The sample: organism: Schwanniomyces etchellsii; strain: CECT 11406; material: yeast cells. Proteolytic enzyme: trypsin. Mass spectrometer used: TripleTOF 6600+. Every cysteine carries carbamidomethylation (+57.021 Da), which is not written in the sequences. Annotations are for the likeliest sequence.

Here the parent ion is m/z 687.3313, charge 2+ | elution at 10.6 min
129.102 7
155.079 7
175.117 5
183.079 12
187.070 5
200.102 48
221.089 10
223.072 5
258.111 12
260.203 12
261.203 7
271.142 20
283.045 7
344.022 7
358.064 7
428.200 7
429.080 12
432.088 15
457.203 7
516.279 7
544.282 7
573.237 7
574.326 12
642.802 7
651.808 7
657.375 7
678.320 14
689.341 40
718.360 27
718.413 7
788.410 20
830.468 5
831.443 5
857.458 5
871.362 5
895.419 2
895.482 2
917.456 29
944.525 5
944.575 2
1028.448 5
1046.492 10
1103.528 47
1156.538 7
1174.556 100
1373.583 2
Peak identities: 574.326 [y5], 689.341 [y6], 788.410 [y7], 917.456 [y8], 1046.492 [y9], 1103.528 [y10], 1174.556 [y11], 651.808 [y12²⁺], 200.102 [b2], 271.142 [b3], 457.203 [b5], 871.362 [b9], 129.102 [y1-H2O], 1156.538 [y11-H2O], 642.802 [y12-H2O²⁺], 183.079 [b2-NH3], 678.320 [prec-H2O²⁺], 187.070 [internal GE]
Best hit: AQAGEEVDANELK (0.99)
PTMs: none; Mass error: +0.7 ppm; Bond coverage: 9 of 12; Measured neutral mass: 1372.648 Da; Order taken from the database: N10-K13